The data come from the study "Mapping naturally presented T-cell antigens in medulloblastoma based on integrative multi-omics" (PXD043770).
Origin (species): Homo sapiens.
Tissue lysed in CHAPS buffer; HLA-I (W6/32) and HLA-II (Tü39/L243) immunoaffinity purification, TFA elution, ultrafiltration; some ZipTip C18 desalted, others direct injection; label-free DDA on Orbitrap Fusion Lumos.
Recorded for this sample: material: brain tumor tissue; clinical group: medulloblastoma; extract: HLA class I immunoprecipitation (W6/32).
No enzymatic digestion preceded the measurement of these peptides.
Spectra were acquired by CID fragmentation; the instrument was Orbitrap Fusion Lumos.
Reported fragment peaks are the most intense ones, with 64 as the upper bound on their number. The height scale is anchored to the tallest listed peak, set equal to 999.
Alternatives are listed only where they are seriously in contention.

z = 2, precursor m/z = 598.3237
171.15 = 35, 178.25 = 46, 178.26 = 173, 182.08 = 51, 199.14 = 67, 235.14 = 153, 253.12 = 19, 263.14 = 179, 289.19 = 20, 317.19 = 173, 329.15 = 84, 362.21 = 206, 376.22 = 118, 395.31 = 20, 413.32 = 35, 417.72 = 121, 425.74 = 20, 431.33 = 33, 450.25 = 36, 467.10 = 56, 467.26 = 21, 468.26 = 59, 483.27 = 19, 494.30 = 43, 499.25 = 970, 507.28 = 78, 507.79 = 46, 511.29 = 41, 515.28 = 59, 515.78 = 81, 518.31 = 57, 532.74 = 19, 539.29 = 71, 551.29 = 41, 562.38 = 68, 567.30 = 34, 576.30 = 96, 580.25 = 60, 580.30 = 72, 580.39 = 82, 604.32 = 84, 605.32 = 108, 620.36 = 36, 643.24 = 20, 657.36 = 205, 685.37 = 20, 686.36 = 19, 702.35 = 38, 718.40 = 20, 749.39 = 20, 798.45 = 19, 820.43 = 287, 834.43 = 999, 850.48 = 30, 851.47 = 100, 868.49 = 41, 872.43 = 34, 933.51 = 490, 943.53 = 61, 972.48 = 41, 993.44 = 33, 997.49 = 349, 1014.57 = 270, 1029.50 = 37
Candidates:
1. VYLYYKLAY (confidence 99%)
Modifications: none | Formula: C62H86N10O14 | Theoretical neutral mass: 1194.6325 Da | Precursor error: +0.3 ppm | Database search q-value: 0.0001 | Protein's organism: Homo sapiens | Residues the ladder does not order: V1-Y2, K6-L7
Marked peaks: {"182.08": "y1", "253.12": "y2", "494.30": "y4", "657.36": "y5", "820.43": "y6", "933.51": "y7", "467.26": "y7^2+", "263.14": "b2", "376.22": "b3", "539.29": "b4", "702.35": "b5", "943.53": "b7", "1014.57": "b8", "235.14": "a2", "511.29": "a4"}
Likely interfering peptide: VVYPWTQRF, 2+, precursor 598.32. Ions: b2 199.14, b3 362.21, y3 450.25, y4 551.29, y6 834.43, y7 997.49